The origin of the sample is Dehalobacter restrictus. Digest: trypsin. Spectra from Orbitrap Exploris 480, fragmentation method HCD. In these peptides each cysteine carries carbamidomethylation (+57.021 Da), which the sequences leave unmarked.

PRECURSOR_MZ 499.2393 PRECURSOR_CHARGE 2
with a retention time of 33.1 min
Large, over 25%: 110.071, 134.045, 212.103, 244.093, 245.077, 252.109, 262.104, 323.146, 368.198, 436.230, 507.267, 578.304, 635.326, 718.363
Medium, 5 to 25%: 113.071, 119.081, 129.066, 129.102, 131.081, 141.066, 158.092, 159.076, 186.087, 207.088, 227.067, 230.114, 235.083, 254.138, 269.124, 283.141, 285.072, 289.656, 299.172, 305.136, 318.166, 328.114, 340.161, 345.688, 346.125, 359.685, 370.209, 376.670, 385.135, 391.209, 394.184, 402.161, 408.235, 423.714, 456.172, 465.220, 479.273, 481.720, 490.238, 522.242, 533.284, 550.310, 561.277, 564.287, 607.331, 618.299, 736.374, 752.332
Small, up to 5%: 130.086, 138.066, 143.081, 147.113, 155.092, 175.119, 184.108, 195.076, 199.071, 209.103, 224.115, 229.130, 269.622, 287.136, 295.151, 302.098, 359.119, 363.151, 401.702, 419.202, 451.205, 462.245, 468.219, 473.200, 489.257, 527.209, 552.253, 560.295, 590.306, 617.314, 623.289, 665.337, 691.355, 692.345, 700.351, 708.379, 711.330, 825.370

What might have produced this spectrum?
#1 HNAIAAGTQD (prob. 99%)

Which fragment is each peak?
m/z 134.045: y1
m/z 262.104: y2
m/z 363.151: y3
m/z 252.109: b2
m/z 323.146: b3
m/z 436.230: b4
m/z 507.267: b5
m/z 254.138: b5^2
m/z 578.304: b6
m/z 289.656: b6^2
m/z 635.326: b7
m/z 318.166: b7^2
m/z 736.374: b8
m/z 244.093: y2-H2O
m/z 245.077: y2-NH3
m/z 346.125: y3-NH3
m/z 402.161: y4-H2O
m/z 473.200: y5-H2O
m/z 235.083: b2-NH3
m/z 305.136: b3-H2O
m/z 419.202: b4-NH3
m/z 489.257: b5-H2O
m/z 560.295: b6-H2O
m/z 561.277: b6-NH3
m/z 617.314: b7-H2O
m/z 618.299: b7-NH3
m/z 718.363: b8-H2O
m/z 359.685: b8-H2O^2
m/z 423.714: b9-H2O^2
m/z 224.115: a2
m/z 295.151: a3
m/z 408.235: a4
m/z 479.273: a5
m/z 550.310: a6
m/z 607.331: a7
m/z 708.379: a8
m/z 490.238: p-H2O^2
m/z 129.066: AG internal
m/z 131.081: GT-CO internal
m/z 141.066: GT-H2O internal
m/z 143.081: AA internal
m/z 158.092: NA-CO internal
m/z 159.076: GT internal
m/z 186.087: NA internal
m/z 212.103: TQ-H2O internal
m/z 230.114: TQ internal
m/z 269.124: GTQ-H2O internal
m/z 287.136: GTQ internal
m/z 299.172: NAI internal
m/z 370.209: NAIA internal
m/z 110.071: Imm-H